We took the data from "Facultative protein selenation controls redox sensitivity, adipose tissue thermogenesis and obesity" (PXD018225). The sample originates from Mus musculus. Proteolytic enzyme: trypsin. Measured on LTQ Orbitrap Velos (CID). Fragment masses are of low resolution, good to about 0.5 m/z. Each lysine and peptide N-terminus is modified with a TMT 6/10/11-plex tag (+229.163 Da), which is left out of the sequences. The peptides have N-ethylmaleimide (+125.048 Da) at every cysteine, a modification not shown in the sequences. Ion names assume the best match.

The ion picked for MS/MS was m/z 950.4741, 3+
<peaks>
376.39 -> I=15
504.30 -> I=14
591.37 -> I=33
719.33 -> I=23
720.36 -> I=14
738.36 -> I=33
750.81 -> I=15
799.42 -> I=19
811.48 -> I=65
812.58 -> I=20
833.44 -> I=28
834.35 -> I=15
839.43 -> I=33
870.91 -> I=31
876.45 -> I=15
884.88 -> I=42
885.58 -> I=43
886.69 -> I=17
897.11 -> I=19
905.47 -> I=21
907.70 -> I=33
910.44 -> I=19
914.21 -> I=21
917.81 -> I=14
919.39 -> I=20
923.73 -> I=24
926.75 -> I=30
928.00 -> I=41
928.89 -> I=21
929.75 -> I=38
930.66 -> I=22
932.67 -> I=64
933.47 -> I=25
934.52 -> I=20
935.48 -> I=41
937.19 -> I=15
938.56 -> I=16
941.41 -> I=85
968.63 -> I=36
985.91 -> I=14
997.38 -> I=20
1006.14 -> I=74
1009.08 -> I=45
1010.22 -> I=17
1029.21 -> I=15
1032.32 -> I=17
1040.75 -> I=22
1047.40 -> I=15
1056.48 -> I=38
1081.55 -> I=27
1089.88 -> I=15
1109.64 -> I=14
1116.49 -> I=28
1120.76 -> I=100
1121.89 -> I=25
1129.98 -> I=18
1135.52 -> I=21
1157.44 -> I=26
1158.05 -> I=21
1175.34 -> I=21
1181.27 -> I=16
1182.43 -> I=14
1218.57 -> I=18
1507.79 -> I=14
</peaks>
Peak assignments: 504.30: y2, 591.37: y3, 738.36: y4, 839.43: y5, 968.63: y6, 1081.55: y7, 1507.79: b10, 811.48: b11^2, 884.88: b12^2, 941.41: b13^2, 1006.14: b14^2, 1056.48: b15^2, 1129.98: b16^2, 1116.49: b7-NH3, 1047.40: b15-H2O^2
Putative peptide: NRPEEFMEMNNFIETFSQK
Assignment confidence: 0.99
Not ruled out: none in contention
Modified residues: only the fixed ones | Elemental formula: C120[13C]8H195N29[15N]2O38S2 | Theoretical neutral mass: 2848.3930 Da | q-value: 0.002 | Protein's organism: Mus musculus | Residues the ladder does not order: N1-N10, Q18-K19